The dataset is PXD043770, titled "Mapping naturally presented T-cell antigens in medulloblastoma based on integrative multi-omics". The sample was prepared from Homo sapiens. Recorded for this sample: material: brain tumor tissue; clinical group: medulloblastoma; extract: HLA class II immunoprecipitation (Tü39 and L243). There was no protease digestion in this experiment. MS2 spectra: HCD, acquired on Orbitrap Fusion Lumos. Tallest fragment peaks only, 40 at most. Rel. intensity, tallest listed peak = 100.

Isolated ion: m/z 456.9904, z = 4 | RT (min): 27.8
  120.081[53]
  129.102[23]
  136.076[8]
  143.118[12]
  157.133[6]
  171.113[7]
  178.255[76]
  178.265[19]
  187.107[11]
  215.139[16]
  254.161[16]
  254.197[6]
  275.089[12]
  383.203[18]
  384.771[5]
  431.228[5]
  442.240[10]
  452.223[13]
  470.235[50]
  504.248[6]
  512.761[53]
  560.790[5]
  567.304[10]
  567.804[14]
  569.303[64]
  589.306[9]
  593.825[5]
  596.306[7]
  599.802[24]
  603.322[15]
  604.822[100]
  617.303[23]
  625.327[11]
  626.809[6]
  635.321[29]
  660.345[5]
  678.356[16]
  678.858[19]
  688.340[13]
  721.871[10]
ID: RPESFAIYKRTREDG
Confidence: 0.99
Mass error: +2.5 ppm; Share of listed intensity explained: 62%; Species: Homo sapiens; Neutral mass: 1823.932 Da; Order not fixed by the main ion series: R1-P2, K9-G15
Assignments: 120.081 is imm(F), 136.076 is imm(Y), 254.161 is b2, 383.203 is b3, 431.228 is y7^2, 442.240 is a4, 452.223 is b4-18, 470.235 is b4, 504.248 is y8-17^2, 512.761 is y8^2, 560.790 is y9-17^2, 569.303 is y9^2, 589.306 is a5, 596.306 is y10-17^2, 604.822 is y10^2, 617.303 is b5, 660.345 is a6, 678.356 is y11^2, 678.858 is y11^2 M+1, 688.340 is b6, 721.871 is y12^2